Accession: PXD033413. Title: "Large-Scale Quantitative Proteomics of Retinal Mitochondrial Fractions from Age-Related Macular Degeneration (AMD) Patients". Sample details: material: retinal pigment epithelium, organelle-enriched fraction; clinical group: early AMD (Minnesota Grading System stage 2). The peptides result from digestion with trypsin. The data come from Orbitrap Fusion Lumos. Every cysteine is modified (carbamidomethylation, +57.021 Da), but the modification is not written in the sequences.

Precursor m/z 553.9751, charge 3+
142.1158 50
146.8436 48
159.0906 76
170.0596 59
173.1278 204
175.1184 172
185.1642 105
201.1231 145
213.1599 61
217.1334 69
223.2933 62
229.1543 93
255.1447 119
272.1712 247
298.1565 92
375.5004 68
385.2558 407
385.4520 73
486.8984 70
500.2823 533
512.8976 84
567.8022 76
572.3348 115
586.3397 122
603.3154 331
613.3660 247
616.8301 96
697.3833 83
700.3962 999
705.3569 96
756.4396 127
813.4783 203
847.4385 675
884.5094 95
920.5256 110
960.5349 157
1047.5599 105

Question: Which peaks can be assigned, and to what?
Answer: 175.1184 is y1 +R; 272.1712 is y2 +P; 385.2558 is y3 +L; 500.2823 is y4 +D; 613.3660 is y5 +L; 700.3962 is y6 +S; 813.4783 is y7 +I; 603.3154 is b5; 847.4385 is b7 +PF; 1047.5599 is b9 +IS; 255.1447 is y2-NH3; 173.1278 is internal IS-CO; 201.1231 is internal IS

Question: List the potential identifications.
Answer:
1) KMTIEPFISLDLPR (very strong)

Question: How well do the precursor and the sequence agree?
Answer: The expected m/z is 553.9761, making the error -1.9 ppm.

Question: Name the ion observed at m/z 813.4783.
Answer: What appears at m/z 813.4783 is y7, namely the last 7 residues (ISLDLPR), charge 1+.